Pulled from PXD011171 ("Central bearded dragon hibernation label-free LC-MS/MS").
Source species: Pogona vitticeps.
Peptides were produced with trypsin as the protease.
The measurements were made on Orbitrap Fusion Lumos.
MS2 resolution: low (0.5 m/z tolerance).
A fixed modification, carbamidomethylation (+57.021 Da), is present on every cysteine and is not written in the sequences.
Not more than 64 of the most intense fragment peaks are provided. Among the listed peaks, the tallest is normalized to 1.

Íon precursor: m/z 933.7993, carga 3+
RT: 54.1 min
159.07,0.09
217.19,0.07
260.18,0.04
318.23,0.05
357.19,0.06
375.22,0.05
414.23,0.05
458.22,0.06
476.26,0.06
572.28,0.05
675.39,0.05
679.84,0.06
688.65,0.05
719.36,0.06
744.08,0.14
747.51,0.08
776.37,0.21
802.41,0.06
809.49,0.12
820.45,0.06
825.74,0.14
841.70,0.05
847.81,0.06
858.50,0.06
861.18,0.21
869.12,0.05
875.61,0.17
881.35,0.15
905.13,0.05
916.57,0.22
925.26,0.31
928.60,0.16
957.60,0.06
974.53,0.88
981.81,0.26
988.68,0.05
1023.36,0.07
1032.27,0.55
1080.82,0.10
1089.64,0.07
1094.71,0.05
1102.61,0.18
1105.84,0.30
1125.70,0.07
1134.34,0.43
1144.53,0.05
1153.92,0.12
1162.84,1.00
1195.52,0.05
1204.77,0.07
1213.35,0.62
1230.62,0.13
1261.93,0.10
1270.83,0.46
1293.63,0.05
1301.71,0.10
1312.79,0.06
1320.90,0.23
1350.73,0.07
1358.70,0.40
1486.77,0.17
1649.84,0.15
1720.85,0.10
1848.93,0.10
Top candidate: SATDTGGFTIQAYKGAQKPTPMELMR [0.99]
PTMs: none | Formula: C121H195N33O39S2 | Calculated mass: 2798.3731 Da | Matched intensity: 81% | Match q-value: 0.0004 | Protein match: Putative monooxygenase p33MONOX (KIAA1191, A0A6J0TEH3) | Measured neutral mass: 2798.376 Da | Order taken from the database: S1-A2, P19-T20, P21-R26
Peak labels: 159.07 (b2); 260.18 (b3); 357.19 (b4-H2O); 375.22 (b4); 458.22 (b5-H2O); 476.26 (b5); 572.28 (b7-H2O); 679.84 (y12 2+); 688.65 (y18 3+); 719.36 (b8-H2O); 744.08 (y13 2+); 776.37 (y6); 809.49 (y22 3+); 820.45 (b9-H2O); 825.74 (y14 2+); 861.18 (y15 2+); 881.35 (y24 3+); 925.26 (y16 2+); 974.53 (y8); 981.81 (y17 2+); 1032.27 (y18 2+); 1102.61 (y9); 1105.84 (y19 2+); 1134.34 (y20 2+); 1153.92 (y21-H2O 2+ or y21-NH3 2+); 1162.84 (y21 2+); 1213.35 (y22 2+); 1230.62 (y10); 1261.93 (y23-H2O 2+ or y23-NH3 2+); 1270.83 (y23 2+); 1301.71 (y11); 1320.90 (y24 2+); 1358.70 (y12); 1486.77 (y13); 1649.84 (y14); 1720.85 (y15); 1848.93 (y16)